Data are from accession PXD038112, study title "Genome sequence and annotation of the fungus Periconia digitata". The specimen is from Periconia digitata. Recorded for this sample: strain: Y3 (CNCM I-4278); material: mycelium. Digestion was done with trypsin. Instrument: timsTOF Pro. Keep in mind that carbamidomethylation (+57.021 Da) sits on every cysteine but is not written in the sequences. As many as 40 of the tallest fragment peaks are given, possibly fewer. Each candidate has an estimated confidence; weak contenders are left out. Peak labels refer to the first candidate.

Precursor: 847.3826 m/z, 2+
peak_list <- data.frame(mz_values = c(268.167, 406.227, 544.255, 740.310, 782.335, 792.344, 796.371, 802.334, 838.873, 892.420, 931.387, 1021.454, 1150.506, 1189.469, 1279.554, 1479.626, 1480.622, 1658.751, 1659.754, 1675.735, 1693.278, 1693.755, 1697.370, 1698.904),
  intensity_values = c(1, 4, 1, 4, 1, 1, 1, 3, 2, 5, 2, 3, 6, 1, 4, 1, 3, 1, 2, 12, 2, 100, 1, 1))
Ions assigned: y4 (406.227), y8 (892.420), y9 (1021.454), y10 (1150.506), y11 (1279.554), y13 (1479.626), y13^2 (740.310), b5 (544.255), b7 (802.334), b8 (931.387), b10 (1189.469), y14-NH3^2 (782.335), b3-H2O (268.167), precursor-NH3^2 (838.873), precursor (1693.755)
Possible identities: {"LTAEEEEEEEVSATK": "99%"}
Elemental formula: C69H112N16O33
Mass error: -4.2 ppm
Neutral mass: 1692.751 Da